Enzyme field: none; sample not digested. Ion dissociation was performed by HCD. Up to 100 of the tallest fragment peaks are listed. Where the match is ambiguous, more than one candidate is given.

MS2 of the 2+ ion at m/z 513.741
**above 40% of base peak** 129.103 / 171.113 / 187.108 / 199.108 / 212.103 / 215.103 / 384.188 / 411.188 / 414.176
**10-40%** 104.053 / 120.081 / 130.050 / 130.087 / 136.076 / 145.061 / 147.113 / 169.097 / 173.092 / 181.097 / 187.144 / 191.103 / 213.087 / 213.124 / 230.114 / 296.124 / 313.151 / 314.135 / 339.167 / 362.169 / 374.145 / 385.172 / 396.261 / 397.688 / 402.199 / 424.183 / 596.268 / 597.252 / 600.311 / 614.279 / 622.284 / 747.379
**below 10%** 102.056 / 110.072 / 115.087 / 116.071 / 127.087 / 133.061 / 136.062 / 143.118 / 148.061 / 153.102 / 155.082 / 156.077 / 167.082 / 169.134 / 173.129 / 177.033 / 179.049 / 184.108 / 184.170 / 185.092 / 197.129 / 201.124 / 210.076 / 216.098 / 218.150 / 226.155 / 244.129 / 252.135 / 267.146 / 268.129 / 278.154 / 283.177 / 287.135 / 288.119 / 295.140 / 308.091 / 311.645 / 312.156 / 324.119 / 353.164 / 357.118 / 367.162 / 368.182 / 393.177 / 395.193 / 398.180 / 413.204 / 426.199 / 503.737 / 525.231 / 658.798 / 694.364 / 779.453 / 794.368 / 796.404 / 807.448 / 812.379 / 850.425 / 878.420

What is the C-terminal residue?
A, alanine.

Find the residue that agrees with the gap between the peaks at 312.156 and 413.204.
A residue mass of 101.048, that of threonine (T), matches the observed gap of 101.048.

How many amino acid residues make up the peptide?
It contains 10 residues.

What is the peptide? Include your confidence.
VDPTPDPNTA (confidence 99%)

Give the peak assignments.
191.10 [y2 +TA], 402.20 [y4 +PN], 614.28 [y6 +PD], 812.38 [y8 +PT], 215.10 [b2 +VD], 312.16 [b3 +P], 413.20 [b4 +T], 173.09 [y2-H2O], 287.14 [y3-H2O], 288.12 [y3-NH3], 384.19 [y4-H2O], 385.17 [y4-NH3], 596.27 [y6-H2O], 597.25 [y6-NH3], 794.37 [y8-H2O], 395.19 [b4-H2O], 187.11 [a2], 295.14 [int(PNT-H2O)], 296.12 [int(DPT-H2O)], 313.15 [int(PNT)], 314.14 [int(DPT)], 411.19 [int(DPTP)], 424.18 [int(PDPN)], 525.23 [int(PDPNT)], 622.28 [int(PTPDPN)]

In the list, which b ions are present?
b2, b3 and b4.

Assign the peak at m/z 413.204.
For m/z 413.204, the assignment is b4: the first 4 residues (VDPT), charge 1+.

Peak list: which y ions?
y2, y4, y6 and y8.